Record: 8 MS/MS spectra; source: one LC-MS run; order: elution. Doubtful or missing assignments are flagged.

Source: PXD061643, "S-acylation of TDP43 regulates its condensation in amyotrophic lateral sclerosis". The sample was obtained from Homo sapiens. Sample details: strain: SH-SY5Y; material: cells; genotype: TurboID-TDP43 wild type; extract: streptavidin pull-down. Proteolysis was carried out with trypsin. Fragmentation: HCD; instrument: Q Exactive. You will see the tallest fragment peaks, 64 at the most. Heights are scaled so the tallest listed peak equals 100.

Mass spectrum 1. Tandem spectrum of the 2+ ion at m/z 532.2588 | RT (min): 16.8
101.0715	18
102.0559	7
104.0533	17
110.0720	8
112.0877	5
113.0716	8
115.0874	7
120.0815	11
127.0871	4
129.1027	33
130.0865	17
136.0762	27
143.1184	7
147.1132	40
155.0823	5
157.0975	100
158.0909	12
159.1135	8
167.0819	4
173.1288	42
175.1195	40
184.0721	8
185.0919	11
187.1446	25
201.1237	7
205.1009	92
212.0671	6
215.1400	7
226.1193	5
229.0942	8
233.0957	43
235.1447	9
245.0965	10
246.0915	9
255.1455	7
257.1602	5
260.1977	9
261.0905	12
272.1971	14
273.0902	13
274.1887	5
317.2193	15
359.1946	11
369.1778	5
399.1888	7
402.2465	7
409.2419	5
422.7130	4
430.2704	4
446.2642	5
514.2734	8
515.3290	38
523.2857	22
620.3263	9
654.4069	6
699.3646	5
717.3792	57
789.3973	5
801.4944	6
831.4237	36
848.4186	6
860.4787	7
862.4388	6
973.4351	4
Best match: TMNPSSEGLK
Confidence in the match: confident, 99%
Modifications: none; Matched intensity: 39%; Cleavages seen: 7 of 9; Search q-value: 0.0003; Source protein: Cytoplasmic dynein 1 heavy chain 1 (DYNC1H1, Q14204); Location: 3067-3076; Precursor neutral mass: 1062.503 Da; Order not shown by the fragments: T1-M2
Fragment assignments:
- y1, 147.1132
- y2, 260.1977
- y3, 317.2193
- y4, 446.2642
- y6, 620.3263
- y7, 717.3792
- y7(2+), 359.1946
- y8, 831.4237
- b2, 233.0957
- y1-18, 129.1027
- y1-17, 130.0865
- y7-18, 699.3646
- a2, 205.1009
- Imm-E, 102.0559
- Imm-M, 104.0533

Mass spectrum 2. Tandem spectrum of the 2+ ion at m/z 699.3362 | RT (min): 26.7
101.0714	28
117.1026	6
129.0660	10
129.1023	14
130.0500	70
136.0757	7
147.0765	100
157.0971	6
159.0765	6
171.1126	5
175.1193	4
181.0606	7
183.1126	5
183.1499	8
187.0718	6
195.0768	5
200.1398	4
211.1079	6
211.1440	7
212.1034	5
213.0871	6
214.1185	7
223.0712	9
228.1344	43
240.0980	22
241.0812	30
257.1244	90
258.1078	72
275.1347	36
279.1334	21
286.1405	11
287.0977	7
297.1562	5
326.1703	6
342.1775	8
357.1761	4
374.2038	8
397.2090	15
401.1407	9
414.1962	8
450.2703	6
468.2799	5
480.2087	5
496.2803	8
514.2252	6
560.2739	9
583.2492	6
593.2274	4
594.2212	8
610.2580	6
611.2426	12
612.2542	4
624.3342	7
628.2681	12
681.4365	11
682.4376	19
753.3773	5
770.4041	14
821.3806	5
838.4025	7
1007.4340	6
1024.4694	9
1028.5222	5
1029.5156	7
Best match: AGVNN(deam)GNPLDAVQQ
Confidence in the match: probable, 95%
Modifications: deamidation on N5; Matched intensity: 76%; Cleavages seen: 9 of 13; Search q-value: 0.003; Source protein: Streptavidin (P22629); Location: 170-183; Precursor neutral mass: 1396.658 Da; Order not shown by the fragments: A1-G2, N5-G6, P8-L9, D10-A11
Fragment assignments:
- y1, 147.0765
- y2, 275.1347
- y3, 374.2038
- y7, 770.4041
- b2, 129.0660
- b3, 228.1344
- b4, 342.1775
- b6, 514.2252
- b7, 628.2681
- b9, 838.4025
- b11, 1024.4694
- y1-17, 130.0500
- y2-18, 257.1244
- y2-17, 258.1078
- y3-17, 357.1761
- y7-17, 753.3773
- b7-18, 610.2580
- b7-17, 611.2426
- b9-17, 821.3806
- b11-17, 1007.4340
- a2, 101.0714
- a3, 200.1398
- internal-GV-28, 129.1023
- internal-GV, 157.0971
- internal-DA-28, 159.0765
- internal-AV, 171.1126
- internal-PL-28, 183.1499
- internal-DA, 187.0718
- internal-PL, 211.1440
- internal-NP, 212.1034
- internal-VN, 214.1185
- internal-DAV, 286.1405
- internal-NN(deam)G, 287.0977
- internal-PLD, 326.1703
- internal-PLDA, 397.2090
- internal-NN(deam)GN, 401.1407
- internal-DAVQ, 414.1962
- internal-PLDAV, 496.2803
- internal-PLDAVQ, 624.3342

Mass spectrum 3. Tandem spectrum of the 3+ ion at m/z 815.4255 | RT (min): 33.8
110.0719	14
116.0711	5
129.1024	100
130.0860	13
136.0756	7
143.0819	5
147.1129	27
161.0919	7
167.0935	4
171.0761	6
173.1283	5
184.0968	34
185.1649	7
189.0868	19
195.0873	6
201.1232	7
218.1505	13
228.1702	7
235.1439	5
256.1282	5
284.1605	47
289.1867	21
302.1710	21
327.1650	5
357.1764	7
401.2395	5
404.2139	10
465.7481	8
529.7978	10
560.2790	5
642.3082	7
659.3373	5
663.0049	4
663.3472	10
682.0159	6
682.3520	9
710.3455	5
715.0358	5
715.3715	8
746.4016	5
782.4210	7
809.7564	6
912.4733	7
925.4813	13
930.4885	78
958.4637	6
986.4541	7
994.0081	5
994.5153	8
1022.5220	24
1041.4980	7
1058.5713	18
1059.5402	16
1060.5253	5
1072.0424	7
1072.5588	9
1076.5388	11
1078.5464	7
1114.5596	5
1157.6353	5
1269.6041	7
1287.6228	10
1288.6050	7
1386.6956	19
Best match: STLVGHDTFTK(succ)VKPSAASIDAAK
Confidence in the match: probable, 90%
Modifications: succinylation on K11; Matched intensity: 74%; Cleavages seen: 15 of 22; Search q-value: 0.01; Source protein: Streptavidin (P22629); Location: 146-168; Precursor neutral mass: 2443.255 Da; Order not shown by the fragments: S1-T2, T8-F9, T10-K11, P14-S15, A16-I19
Fragment assignments:
- y1, 147.1129
- y2, 218.1505
- y3, 289.1867
- y4, 404.2139
- y8, 746.4016
- y10, 930.4885
- y10(2+), 465.7481
- y11(2+), 529.7978
- y17(2+), 925.4813
- y18(2+), 994.0081
- y19(2+), 1022.5220
- y20(3+), 715.0358
- b2, 189.0868
- b3, 302.1710
- b4, 401.2395
- b7, 710.3455
- b9, 958.4637
- b11, 1287.6228
- b12, 1386.6956
- b20(2+), 1078.5464
- y1-18, 129.1024
- y1-17, 130.0860
- y2-17, 201.1232
- y10-18, 912.4733
- b2-18, 171.0761
- b3-18, 284.1605
- b10-18, 1041.4980
- b11-18, 1269.6041
- a2, 161.0919
- a7, 682.3520
- parent-17(3+), 809.7564
- internal-AA, 143.0819
- internal-GH-28, 167.0935
- internal-GH, 195.0873
- internal-VK, 228.1702
- internal-PSA, 256.1282
- internal-PSAA, 327.1650
- Imm-H, 110.0719
- y20(3+) iso1, 715.3715
- y18(2+) iso1, 994.5153

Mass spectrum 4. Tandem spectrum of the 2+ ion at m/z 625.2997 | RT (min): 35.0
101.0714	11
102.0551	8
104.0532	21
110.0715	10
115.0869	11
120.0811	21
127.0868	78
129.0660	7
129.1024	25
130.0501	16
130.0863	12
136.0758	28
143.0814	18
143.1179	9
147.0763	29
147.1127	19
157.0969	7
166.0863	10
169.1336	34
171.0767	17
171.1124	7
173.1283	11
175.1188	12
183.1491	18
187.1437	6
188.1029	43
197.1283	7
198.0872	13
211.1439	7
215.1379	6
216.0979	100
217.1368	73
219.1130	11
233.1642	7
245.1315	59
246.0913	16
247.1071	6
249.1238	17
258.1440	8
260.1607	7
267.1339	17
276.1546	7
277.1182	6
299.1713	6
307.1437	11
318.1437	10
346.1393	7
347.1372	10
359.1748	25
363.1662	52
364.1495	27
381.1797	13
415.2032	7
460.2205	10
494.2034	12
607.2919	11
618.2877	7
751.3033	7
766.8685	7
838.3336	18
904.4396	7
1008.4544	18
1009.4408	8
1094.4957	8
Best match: AAVGLSWEEC(cam)K
Confidence in the match: probable, 90%
Modifications: carbamidomethylation on C10; Matched intensity: 14%; Cleavages seen: 7 of 10; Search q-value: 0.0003; Source protein: Fatty acid synthase (FASN, P49327); Location: 621-631; Precursor neutral mass: 1248.585 Da; Order not shown by the fragments: W7-E9
Fragment assignments:
- y1, 147.1127
- y2, 307.1437
- y5, 751.3033
- y6, 838.3336
- y8, 1008.4544
- b2, 143.0814
- b4, 299.1713
- y1-18, 129.1024
- y1-17, 130.0863
- a2, 115.0869
- Imm-E, 102.0551

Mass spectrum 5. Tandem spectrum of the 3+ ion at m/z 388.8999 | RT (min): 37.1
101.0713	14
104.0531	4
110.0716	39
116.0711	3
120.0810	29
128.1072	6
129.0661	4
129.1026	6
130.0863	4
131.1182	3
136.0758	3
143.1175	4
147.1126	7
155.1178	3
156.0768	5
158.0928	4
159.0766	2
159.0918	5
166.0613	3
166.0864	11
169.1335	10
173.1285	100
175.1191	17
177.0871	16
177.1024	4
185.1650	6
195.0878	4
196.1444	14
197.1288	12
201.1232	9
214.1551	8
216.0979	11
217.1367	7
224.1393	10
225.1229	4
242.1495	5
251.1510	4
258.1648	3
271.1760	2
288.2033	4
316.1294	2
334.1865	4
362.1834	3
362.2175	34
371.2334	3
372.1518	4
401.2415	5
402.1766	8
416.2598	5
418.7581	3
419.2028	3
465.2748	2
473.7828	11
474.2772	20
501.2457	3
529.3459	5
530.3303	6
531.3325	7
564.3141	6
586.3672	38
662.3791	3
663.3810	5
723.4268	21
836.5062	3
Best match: SLQLHGLQLR
Confidence in the match: confident, 99%
Modifications: none; Matched intensity: 55%; Cleavages seen: 8 of 9; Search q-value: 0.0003; Source protein: RNA cytosine C(5)-methyltransferase NSUN2 (NSUN2, Q08J23); Location: 292-301; Precursor neutral mass: 1163.678 Da; Order not shown by the fragments: S1-L2
Fragment assignments:
- y1, 175.1191
- y2, 288.2033
- y3, 416.2598
- y4, 529.3459
- y5, 586.3672
- y6, 723.4268
- y6(2+), 362.2175
- y7, 836.5062
- y7(2+), 418.7581
- b2, 201.1232
- y1-17, 158.0928
- y2-17, 271.1760
- y8-17(2+), 474.2772
- a2, 173.1285
- internal-HG, 195.0878
- internal-LQ-28, 214.1551
- internal-LQ, 242.1495
- internal-LH, 251.1510
- Imm-Q, 101.0713
- Imm-H, 110.0716

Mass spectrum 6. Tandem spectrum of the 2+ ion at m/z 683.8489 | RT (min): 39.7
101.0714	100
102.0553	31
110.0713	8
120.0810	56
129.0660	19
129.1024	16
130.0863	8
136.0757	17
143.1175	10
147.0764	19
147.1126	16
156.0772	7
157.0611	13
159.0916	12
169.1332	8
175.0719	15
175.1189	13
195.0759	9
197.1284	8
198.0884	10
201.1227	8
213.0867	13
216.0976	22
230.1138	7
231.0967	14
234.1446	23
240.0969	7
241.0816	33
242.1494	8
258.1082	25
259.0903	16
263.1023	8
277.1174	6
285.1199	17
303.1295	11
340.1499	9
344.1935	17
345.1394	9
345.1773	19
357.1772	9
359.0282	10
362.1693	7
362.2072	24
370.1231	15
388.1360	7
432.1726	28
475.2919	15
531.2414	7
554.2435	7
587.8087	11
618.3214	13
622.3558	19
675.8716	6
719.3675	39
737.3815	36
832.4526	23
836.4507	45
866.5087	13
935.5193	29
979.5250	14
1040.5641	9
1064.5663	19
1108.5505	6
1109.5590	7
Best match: SSQEVVDFIQSK
Confidence in the match: confident, 99%
Modifications: none; Matched intensity: 69%; Cleavages seen: 10 of 11; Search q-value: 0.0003; Source protein: Protein phosphatase 1G (PPM1G, O15355); Location: 448-459; Precursor neutral mass: 1365.683 Da; Order not shown by the fragments: none
Fragment assignments:
- y1, 147.1126
- y2, 234.1446
- y3, 362.2072
- y4, 475.2919
- y5, 622.3558
- y6, 737.3815
- y7, 836.4507
- y8, 935.5193
- y9, 1064.5663
- b2, 175.0719
- b3, 303.1295
- b4, 432.1726
- b5, 531.2414
- y1-18, 129.1024
- y1-17, 130.0863
- y3-18, 344.1935
- y3-17, 345.1773
- y6-18, 719.3675
- y10-18(2+), 587.8087
- b2-18, 157.0611
- b3-18, 285.1199
- a2, 147.0764
- internal-SQ-18, 198.0884
- internal-SQ, 216.0976
- internal-QE-28, 230.1138
- internal-QE-18, 240.0969
- internal-IQ, 242.1494
- internal-QE, 258.1082
- internal-DF, 263.1023
- internal-SQE, 345.1394
- internal-QEV, 357.1772
- internal-VDF, 362.1693
- Imm-Q, 101.0714
- Imm-E, 102.0553
- Imm-F, 120.0810

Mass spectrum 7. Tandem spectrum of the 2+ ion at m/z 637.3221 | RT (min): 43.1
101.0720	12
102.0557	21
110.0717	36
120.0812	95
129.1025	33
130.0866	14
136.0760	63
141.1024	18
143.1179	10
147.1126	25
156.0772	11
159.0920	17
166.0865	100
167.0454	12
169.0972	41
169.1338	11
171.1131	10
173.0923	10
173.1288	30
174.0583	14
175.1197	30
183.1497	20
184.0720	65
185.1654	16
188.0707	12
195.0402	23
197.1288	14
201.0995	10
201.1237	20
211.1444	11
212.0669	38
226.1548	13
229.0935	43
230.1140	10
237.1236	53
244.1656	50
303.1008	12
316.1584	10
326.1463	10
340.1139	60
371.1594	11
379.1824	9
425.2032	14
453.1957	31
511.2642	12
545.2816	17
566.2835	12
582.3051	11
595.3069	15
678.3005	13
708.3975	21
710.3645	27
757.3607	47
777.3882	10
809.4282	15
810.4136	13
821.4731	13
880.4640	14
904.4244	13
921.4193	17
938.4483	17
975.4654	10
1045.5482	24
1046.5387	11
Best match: NNPLYHAGAVAF
Confidence in the match: possible, 60%
Precursor neutral mass: 1272.630 Da
Fragment assignments:
- y1, 166.0865
- y2, 237.1236
- y10, 1045.5482
- b2, 229.0935
- b3, 326.1463
- b9, 938.4483
- b2-17, 212.0669
- b8-18(2+), 425.2032
- b9-17, 921.4193
- a2, 201.0995
- internal-PLYH, 511.2642
- internal-PLYHA, 582.3051
- Imm-H, 110.0717
- Imm-F, 120.0812
- Imm-Y, 136.0760

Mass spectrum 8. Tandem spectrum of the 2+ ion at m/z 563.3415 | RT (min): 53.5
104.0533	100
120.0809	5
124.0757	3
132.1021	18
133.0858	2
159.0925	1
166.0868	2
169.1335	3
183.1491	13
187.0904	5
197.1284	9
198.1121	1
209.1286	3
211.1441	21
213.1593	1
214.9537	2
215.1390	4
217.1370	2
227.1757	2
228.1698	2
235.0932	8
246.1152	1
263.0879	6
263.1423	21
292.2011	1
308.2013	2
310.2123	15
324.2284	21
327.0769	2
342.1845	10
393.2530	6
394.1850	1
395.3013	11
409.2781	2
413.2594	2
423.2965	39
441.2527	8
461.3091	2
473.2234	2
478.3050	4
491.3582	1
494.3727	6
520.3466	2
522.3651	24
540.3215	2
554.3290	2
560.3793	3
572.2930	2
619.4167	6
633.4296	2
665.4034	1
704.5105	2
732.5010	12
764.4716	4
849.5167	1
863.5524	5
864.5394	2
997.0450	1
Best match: VPIIVPIMML
Confidence in the match: confident, 99%
Modifications: none; Matched intensity: 83%; Cleavages seen: 8 of 9; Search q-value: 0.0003; Precursor neutral mass: 1124.668 Da; Order not shown by the fragments: V1-P2
Fragment assignments:
- y1, 132.1021
- y2, 263.1423
- y3, 394.1850
- b2, 197.1284
- b3, 310.2123
- b4, 423.2965
- b5, 522.3651
- b6, 619.4167
- b7, 732.5010
- b3-18, 292.2011
- a2, 169.1335
- a4, 395.3013
- a5, 494.3727
- a7, 704.5105
- internal-PI-28, 183.1491
- internal-PI, 211.1441
- internal-IV, 213.1593
- internal-II, 227.1757
- internal-MM-28, 235.0932
- internal-MM, 263.0879
- internal-PII, 324.2284
- internal-PIM, 342.1845
- internal-VPIM, 441.2527
- internal-PIMM, 473.2234
- internal-PIIVP, 520.3466
- internal-PIIVPI, 633.4296
- Imm-M, 104.0533